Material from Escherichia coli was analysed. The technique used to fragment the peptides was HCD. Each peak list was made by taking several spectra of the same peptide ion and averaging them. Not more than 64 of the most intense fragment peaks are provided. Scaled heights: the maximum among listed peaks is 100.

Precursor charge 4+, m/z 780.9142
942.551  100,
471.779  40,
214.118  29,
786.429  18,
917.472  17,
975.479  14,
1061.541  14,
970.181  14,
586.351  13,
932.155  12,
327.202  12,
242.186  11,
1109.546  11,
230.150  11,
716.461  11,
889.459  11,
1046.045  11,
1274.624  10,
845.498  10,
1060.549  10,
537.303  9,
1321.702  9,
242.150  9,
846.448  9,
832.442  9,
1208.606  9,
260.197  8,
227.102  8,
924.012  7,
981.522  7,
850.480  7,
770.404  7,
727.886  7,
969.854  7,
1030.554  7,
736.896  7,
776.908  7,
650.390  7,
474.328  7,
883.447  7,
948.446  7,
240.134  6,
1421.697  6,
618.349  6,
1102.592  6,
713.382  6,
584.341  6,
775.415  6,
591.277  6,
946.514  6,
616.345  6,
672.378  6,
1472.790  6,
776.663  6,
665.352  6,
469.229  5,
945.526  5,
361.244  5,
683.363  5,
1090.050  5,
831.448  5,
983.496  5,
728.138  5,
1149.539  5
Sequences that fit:
- NVLKEEGFIEDFKVEGDTKPELELTLK: 0.99
Mods: none
Theoretical neutral mass: 3119.6278 Da
Cleavages seen: 20 of 26
Protein: Small ribosomal subunit protein uS8 (rpsH, P0A7W7)
Residues whose order the peaks leave open: N1-V2, K4-E5, G16-D17, T18-K19, L22-E23, L26-K27
Annotated peaks: {"y8": 942.551, "y8^2": 471.779, "b2": 214.118, "y14^2": 786.429, "b8": 917.472, "b17^2": 975.479, "y25^3 iso1": 970.181, "y10^2": 586.351, "y24^3": 932.155, "b3": 327.202, "y2-H2O": 242.186, "TK internal": 230.150, "y6": 716.461, "b15^2": 889.459, "y18^2": 1046.045, "b11": 1274.624, "y7": 845.498, "y22^3": 846.448, "y2": 260.197, "PE internal": 227.102, "y16^2": 924.012, "y17^2": 981.522, "y15^2": 850.480, "b7": 770.404, "y13-H2O^2": 727.886, "y25^3": 969.854, "b9": 1030.554, "y13^2": 736.896, "parent-NH3^4 iso1": 776.908, "y4": 474.328, "b12": 1421.697, "y19^2": 1102.592, "b6": 713.382, "b5": 584.341, "y16^3": 616.345, "y12^2": 672.378, "y13": 1472.790, "parent-NH3^4": 776.663, "PELE internal": 469.229, "y3": 361.244, "PELELT internal": 683.363, "b19^2": 1090.050}